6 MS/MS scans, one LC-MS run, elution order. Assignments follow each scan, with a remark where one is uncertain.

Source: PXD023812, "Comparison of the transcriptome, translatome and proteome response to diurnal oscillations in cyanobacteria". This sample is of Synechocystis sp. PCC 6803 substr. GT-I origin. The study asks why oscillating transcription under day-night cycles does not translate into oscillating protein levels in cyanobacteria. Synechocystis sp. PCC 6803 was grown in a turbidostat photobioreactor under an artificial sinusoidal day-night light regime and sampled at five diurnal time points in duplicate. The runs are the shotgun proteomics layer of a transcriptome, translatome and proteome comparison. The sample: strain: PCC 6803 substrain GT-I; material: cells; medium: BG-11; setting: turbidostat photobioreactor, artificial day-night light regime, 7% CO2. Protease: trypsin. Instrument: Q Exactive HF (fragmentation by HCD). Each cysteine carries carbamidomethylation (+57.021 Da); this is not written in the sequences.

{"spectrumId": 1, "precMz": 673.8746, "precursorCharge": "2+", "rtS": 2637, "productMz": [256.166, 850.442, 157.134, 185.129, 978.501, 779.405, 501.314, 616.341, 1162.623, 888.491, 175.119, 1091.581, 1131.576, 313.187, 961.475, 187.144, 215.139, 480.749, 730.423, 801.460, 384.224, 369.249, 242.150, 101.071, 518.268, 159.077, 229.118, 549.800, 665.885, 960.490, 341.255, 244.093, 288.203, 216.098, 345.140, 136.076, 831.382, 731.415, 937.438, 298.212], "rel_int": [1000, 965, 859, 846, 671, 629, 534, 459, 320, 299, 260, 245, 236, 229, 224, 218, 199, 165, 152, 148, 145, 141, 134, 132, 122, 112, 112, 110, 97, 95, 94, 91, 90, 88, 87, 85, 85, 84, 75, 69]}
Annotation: 175.119 y1+, 288.203 y2+, 501.314 y4+, 616.341 y5+, 779.405 y6+, 850.442 y7+, 978.501 y8+, 1091.581 y9+, 1162.623 y10+, 185.129 b2+, 256.166 b3+, 369.249 b4+, 731.415 b7+, 961.475 y8-NH3+, 157.134 a2+, 341.255 a4+, 242.150 int(LQ), 298.212 int(IAL), 313.187 int(ALQ), 384.224 int(ALQA), 101.071 imm Q, 136.076 imm Y
Peptide candidates:
1. AIALQAYN[+0.9840]NVLR | 95%

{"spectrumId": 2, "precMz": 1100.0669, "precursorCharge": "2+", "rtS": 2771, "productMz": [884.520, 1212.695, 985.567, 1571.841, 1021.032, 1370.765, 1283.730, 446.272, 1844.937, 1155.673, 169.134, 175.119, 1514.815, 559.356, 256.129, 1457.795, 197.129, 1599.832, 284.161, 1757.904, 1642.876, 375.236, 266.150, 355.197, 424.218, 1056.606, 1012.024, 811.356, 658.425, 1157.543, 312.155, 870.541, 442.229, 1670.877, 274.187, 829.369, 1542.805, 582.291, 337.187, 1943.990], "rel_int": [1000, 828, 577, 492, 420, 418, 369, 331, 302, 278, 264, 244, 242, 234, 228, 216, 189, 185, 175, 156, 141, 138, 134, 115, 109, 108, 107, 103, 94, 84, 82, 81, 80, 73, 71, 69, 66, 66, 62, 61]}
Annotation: 175.119 y1+, 274.187 y2+, 375.236 y3+, 446.272 y4+, 559.356 y5+, 658.425 y6+, 884.520 y8+, 985.567 y9+, 1155.673 y11+, 1212.695 y12+, 1283.730 y13+, 1370.765 y14+, 1457.795 y15+, 1514.815 y16+, 1571.841 y17+, 1642.876 y18+, 1757.904 y19+, 1844.937 y20+, 1943.990 y21+, 1021.032 y22++, 256.129 b3+, 355.197 b4+, 442.229 b5+, 829.369 b10+, 1012.024 y22-H2O++, 337.187 b4-H2O+, 424.218 b5-H2O+, 811.356 b10-H2O+, 169.134 int(PV-CO), 197.129 int(PV), 266.150 int(PVS-H2O), 284.161 int(PVS)
Peptide candidates:
1. SAPVSS[+27.9949]AGGSSAGGLTPEVIATVR | 85%

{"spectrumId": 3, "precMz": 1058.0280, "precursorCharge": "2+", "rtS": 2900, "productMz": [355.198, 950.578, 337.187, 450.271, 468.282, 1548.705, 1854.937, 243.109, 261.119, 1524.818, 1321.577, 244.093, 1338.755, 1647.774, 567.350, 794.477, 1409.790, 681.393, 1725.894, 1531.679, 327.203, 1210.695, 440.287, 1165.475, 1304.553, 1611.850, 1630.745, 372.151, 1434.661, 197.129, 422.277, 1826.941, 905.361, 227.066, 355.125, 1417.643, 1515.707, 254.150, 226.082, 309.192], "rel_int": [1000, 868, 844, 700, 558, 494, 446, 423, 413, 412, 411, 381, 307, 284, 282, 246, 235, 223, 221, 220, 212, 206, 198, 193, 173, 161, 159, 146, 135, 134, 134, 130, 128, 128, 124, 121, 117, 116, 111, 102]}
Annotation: 261.119 y2+, 905.361 y8+, 1165.475 y10+, 1321.577 y11+, 1434.661 y12+, 1548.705 y13+, 1647.774 y14+, 197.129 b2+, 254.150 b3+, 355.198 b4+, 468.282 b5+, 567.350 b6+, 681.393 b7+, 794.477 b8+, 950.578 b9+, 1210.695 b11+, 1338.755 b12+, 1409.790 b13+, 1524.818 b14+, 1611.850 b15+, 1725.894 b16+, 1854.937 b17+, 243.109 y2-H2O+, 244.093 y2-NH3+, 372.151 y3-H2O+, 1304.553 y11-NH3+, 1417.643 y12-NH3+, 1531.679 y13-NH3+, 1630.745 y14-NH3+, 337.187 b4-H2O+, 450.271 b5-H2O+, 327.203 a4+, 440.287 a5+, 1826.941 a17+
Peptide candidates:
1. [+26.0157]-LGGTIVNIRPYQADSNEQN | 90%

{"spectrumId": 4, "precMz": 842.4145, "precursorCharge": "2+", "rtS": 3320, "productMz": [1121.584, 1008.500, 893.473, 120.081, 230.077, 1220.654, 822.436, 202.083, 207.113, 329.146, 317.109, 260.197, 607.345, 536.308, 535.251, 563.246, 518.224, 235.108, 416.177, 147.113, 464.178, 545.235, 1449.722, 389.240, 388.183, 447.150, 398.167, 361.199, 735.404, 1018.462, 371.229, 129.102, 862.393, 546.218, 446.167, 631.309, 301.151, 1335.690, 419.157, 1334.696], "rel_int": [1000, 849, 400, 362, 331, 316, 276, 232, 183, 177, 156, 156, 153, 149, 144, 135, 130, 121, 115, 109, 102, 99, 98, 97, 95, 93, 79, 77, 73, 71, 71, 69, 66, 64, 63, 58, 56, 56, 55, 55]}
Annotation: 147.113 y1+, 260.197 y2+, 389.240 y3+, 536.308 y4+, 607.345 y5+, 735.404 y6+, 822.436 y7+, 893.473 y8+, 1008.500 y9+, 1121.584 y10+, 1220.654 y11+, 1334.696 y12+, 1449.722 y13+, 235.108 b2+, 464.178 b4+, 563.246 b5+, 862.393 b8+, 129.102 y1-H2O+, 371.229 y3-H2O+, 446.167 b4-H2O+, 447.150 b4-NH3+, 545.235 b5-H2O+, 546.218 b5-NH3+, 207.113 a2+, 535.251 a5+, 202.083 int(N[+0.9840]N-CO), 230.077 int(N[+0.9840]N), 317.109 int(SN[+0.9840]N), 329.146 int(N[+0.9840]NV), 416.177 int(SN[+0.9840]NV), 120.081 imm F, 1335.690 y12+ 13C
Peptide candidates:
1. FSN[+0.9840]NVLDASQAFELK | 85%
2. FSNN[+0.9840]VLDASQAFELK | 15%

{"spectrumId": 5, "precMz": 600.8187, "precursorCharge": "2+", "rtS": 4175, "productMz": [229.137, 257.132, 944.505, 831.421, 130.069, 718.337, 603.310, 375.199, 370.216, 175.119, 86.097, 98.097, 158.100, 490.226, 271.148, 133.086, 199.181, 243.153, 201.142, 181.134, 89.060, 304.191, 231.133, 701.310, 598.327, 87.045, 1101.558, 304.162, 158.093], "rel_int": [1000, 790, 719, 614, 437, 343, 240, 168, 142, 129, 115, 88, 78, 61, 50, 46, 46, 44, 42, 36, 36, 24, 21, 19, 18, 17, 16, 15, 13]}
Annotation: 175.119 y1+, 304.162 y2+, 375.199 y3+, 490.226 y4+, 603.310 y5+, 718.337 y6+, 831.421 y7+, 944.505 y8+, 257.132 b2+, 370.216 b3+, 598.327 b5+, 158.093 y1-NH3+, 701.310 y6-NH3+, 98.097 a1+, 229.137 a2+, 86.097 imm L/I
Peptide candidates:
1. [+26.0157]-VMIIDLDAER | 70%

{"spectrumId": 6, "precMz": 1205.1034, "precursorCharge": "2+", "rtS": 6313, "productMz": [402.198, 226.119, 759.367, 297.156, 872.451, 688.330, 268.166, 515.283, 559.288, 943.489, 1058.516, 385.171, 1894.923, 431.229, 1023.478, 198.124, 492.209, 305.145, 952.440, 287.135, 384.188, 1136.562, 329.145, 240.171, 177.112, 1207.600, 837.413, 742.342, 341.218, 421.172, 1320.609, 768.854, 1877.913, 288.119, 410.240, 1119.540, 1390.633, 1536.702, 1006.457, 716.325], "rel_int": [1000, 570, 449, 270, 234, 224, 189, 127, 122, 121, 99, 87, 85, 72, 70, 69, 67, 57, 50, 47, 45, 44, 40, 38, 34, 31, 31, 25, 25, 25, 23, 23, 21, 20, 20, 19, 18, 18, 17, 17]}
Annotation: 305.145 y3+, 402.198 y4+, 515.283 y5+, 268.166 b2+, 431.229 b3+, 559.288 b4+, 688.330 b5+, 759.367 b6+, 872.451 b7+, 943.489 b8+, 1058.516 b9+, 1320.609 b11+, 1894.923 b16+, 287.135 y3-H2O+, 288.119 y3-NH3+, 384.188 y4-H2O+, 385.171 y4-NH3+, 742.342 b6-NH3+, 1536.702 b13-H2O+, 240.171 a2+, 198.124 int(PQ-CO), 226.119 int(PQ), 297.156 int(PQA), 329.145 int(QEA), 341.218 int(LNL), 410.240 int(LPQA), 421.172 int(YQE), 492.209 int(YQEA)
Peptide candidates:
1. [+26.0157]-IQYQEALADFDSFLNLLPQAS | 90%